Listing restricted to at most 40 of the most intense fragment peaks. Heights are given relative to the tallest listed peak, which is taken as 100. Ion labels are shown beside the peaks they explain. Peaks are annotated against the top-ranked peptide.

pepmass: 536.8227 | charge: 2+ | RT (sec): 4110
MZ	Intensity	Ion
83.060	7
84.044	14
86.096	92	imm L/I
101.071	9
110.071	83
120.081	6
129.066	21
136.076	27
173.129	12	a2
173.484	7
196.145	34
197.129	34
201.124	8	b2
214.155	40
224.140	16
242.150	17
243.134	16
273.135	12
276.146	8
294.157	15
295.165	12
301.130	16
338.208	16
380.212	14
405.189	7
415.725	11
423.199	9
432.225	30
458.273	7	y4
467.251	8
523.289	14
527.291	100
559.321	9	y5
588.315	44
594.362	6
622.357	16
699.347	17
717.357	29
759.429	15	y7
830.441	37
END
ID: SLLSLTPSRV
Conf.: 90%
Calculated monoisotopic mass: 1071.6288 Da
Mass error: +1.9 ppm
Bond coverage: 4 of 9
From protein: Protein KHNYN (KHNYN, O15037)
Residues: 505-514
Protein's organism: Homo sapiens
Precursor neutral mass: 1071.631 Da
Likely interfering peptide: QILEGVHYL [z=2] - b2 242.150, y2 295.165, y3 432.225, y5 588.315, y6 717.357, y7 830.441

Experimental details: Sample species: Homo sapiens. Experimental condition: run type: fraction series; strain: SK-N-MC expressing HLA-A*02:01; material: cells; health: Ewing sarcoma; treatment: interferon gamma; dose: 100 IU/mL; time: 24 h; extract: HLA class I peptides (bb7.2 immunoprecipitation); fraction: 4. No protease step here; the peptides were measured undigested. Acquired on Orbitrap Fusion with HCD.